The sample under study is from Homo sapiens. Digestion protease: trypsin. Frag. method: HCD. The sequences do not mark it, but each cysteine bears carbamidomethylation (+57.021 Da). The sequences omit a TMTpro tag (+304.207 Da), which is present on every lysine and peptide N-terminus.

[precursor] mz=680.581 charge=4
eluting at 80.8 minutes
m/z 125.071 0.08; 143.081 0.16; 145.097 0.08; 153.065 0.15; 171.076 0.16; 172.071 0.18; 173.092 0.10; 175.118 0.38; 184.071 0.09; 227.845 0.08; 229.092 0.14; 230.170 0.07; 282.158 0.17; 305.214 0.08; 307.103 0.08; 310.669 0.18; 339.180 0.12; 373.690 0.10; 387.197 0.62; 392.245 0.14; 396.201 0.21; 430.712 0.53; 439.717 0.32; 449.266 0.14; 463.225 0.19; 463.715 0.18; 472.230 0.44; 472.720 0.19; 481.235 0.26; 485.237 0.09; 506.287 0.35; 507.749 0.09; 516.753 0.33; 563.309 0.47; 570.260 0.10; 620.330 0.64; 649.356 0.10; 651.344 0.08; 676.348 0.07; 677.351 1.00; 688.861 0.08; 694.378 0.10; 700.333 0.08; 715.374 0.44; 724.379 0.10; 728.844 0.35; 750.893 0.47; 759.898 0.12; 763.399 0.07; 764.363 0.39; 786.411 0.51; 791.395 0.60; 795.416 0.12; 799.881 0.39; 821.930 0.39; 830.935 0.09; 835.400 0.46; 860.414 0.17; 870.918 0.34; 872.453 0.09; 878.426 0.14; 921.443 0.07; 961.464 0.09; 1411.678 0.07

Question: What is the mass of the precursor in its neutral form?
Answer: Computed: 2718.295 Da. Method: (m/z − 1.00728) × 4.

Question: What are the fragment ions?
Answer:
y1: 175.12
y3: 387.20
y9^2: 700.33
y10^2: 728.84
y11^2: 764.36
y12^2: 799.88
y13^2: 835.40
y14^2: 870.92
y15^2: 921.44
b1: 392.25
b2: 449.27
b3: 506.29
b4: 563.31
b5: 620.33
b6: 677.35
b7: 791.40
b8: 878.43
y5-98: 570.26
y9-98^2: 651.34
y11-98^2: 715.37
y12-98^2: 750.89
y13-98^2: 786.41
y14-98^2: 821.93
y15-98^2: 872.45
b8-18: 860.41
b9-18: 961.46
a6: 649.36
a7: 763.40
int AA: 143.08
int TA-28: 145.10
int GN: 172.07
int TA: 173.09
int GGN: 229.09
tag ion: 305.21

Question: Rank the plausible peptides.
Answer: {"SGGGGGNSTAAAAGGNQKNS(+79.97)PDR": "high"}

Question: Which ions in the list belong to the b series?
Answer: b1, b2, b3, b4, b5, b6, b7 and b8.

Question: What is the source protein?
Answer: Transcription factor SOX-2 (SOX2, P48431), residues 18 to 40.

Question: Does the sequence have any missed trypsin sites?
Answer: Missed sites: 1, after K18.